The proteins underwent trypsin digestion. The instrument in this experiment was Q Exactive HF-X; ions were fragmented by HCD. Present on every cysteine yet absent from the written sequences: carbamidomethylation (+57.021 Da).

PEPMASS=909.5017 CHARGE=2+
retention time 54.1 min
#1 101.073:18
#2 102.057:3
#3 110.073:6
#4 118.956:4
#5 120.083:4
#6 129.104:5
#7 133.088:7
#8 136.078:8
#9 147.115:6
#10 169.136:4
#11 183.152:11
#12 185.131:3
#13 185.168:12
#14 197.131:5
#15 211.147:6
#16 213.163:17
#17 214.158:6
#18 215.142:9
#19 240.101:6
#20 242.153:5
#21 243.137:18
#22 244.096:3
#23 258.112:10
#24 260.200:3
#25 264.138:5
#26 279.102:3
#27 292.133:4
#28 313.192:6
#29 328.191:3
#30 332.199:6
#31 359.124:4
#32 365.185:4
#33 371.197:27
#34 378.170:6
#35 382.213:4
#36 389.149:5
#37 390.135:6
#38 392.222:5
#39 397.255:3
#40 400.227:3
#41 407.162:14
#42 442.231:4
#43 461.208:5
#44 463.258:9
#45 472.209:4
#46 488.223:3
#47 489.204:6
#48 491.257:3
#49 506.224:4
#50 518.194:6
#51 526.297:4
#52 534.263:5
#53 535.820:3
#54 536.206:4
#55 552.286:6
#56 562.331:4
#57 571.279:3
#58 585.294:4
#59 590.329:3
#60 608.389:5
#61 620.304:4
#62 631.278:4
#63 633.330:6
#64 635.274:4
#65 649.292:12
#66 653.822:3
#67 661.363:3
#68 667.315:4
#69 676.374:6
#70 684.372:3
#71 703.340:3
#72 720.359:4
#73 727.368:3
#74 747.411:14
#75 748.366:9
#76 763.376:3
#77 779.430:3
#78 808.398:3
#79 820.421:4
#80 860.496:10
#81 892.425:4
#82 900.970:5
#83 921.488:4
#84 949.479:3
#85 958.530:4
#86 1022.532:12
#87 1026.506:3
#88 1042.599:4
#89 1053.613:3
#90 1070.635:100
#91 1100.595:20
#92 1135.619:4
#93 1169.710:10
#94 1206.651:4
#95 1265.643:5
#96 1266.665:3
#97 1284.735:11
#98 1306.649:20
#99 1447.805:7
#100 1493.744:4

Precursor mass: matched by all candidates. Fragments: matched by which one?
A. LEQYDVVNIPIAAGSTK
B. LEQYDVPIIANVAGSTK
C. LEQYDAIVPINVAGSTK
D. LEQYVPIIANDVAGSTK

Final answer: B, LEQYDVPIIANVAGSTK.

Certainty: high, 99%
Matched peaks:
y11 1070.635
b3 371.197
Q immonium 101.073
b2 243.137
QYD internal 407.162
y8 747.411
b5 649.292
PI-CO internal 183.152
y13 1284.735
EQ internal 258.112
y12 1169.710
y9 860.496
a2 215.142
b6 748.366
y5 463.258
Y immonium 136.078
y14 1447.805
YDV internal 378.170
y1 147.115
PI internal 211.147
y7 676.374
EQ-H2O internal 240.101
y4 392.222
VP internal 197.131
PIIANV internal 608.389
QY-CO internal 264.138
b4 534.263
y1-H2O 129.104
QY internal 292.133
b5-H2O 631.278
VP-CO internal 169.136
EQYD internal 536.206
y6 562.331
E immonium 102.057
y11-NH3 1053.613
IA internal 185.131
y15-H2O²⁺ 779.430
YD internal 279.102
y11²⁺ 535.820